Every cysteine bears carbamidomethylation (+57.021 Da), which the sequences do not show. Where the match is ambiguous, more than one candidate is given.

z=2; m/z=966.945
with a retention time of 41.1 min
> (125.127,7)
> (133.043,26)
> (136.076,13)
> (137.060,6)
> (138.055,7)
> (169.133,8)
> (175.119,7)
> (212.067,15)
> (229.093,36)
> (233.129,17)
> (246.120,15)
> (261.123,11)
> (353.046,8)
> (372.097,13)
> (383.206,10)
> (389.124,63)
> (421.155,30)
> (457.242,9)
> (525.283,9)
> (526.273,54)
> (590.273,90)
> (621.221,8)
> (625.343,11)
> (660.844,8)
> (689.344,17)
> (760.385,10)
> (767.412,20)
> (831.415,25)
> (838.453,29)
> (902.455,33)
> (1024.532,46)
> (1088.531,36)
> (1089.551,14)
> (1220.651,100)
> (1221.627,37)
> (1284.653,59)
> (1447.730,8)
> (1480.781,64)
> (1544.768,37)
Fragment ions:
175.119	y1 +R
590.273	y6
689.344	y7 +V
760.385	y8 +A
831.415	y9 +A
902.455	y10 +A
1088.531	y11 +W
1284.653	y13 +PV
1447.730	y14 +Y
1544.768	y15 +P
229.093	b2 +NN
389.124	b3 +C
526.273	y6-CH4SO
625.343	y7-CH4SO
767.412	y9-CH4SO
838.453	y10-CH4SO
1024.532	y11-CH4SO
1220.651	y13-CH4SO
1480.781	y15-CH4SO
212.067	b2-NH3
372.097	b3-NH3
233.129	int(PY-CO)
261.123	int(PY)
383.206	int(PVW)
421.155	int(CPY)
457.242	int(PYPV)
525.283	int(PVWAA)
133.043	C(cam) immonium
136.076	Y immonium
Proposed sequence: NNCPYPVWAAAVPGGGM(ox)R, highly likely, 95%; NNCPYPVWAAAVP(ox)GGGMR, less likely, 5%
Molecular formula: C84H125N25O24S2 | Theoretical neutral mass: 1931.8771 Da | Explained intensity: 89%

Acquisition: The sample comes from Olea europaea subsp. europaea. Cleaved with trypsin. Instrument for these spectra: Orbitrap Exploris 240.